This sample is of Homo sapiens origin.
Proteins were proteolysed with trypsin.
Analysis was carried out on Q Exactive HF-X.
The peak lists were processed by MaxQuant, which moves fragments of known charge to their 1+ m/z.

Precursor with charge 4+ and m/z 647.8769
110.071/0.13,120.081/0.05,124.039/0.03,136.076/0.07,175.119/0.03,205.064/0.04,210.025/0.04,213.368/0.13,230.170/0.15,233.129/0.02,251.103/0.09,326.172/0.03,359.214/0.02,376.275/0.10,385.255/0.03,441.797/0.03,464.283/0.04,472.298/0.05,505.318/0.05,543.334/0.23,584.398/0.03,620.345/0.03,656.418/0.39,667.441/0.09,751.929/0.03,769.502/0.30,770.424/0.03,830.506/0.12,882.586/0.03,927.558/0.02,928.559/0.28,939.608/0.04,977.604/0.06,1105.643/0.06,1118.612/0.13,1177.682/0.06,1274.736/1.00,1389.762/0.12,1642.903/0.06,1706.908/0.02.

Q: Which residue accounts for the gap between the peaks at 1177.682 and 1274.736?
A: The separation is 97.054, consistent with proline (P) at residue mass 97.053.

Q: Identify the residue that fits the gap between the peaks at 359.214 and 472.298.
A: The difference is 113.084, which corresponds to leucine or isoleucine (L/I), residue mass 113.084.

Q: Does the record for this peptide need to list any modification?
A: Yes. On the peptide: a TMT 6/10/11-plex tag on the N-terminus, oxidation on M8, a TMT 6/10/11-plex tag on K14 and a TMT 6/10/11-plex tag on K17.

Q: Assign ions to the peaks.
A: [(376.275, "y1"), (505.318, "y2"), (620.345, "y3"), (977.604, "y4"), (1177.682, "y6"), (1274.736, "y7"), (1389.762, "y8"), (751.929, "y9(2+)"), (1706.908, "y11"), (359.214, "b1"), (472.298, "b2"), (543.334, "b3"), (656.418, "b4"), (769.502, "b5"), (882.586, "b6"), (939.608, "b7"), (1642.903, "y11-CH4SO"), (205.064, "int GM(+15.99)"), (326.172, "int LDP"), (770.424, "int PAEK(+229.16)D"), (230.170, "cleaved tag")]

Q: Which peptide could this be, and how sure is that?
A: {"(+229.16)-ELAILLGM(+15.99)LDPAEK(+229.16)DEK(+229.16)": "very strong"}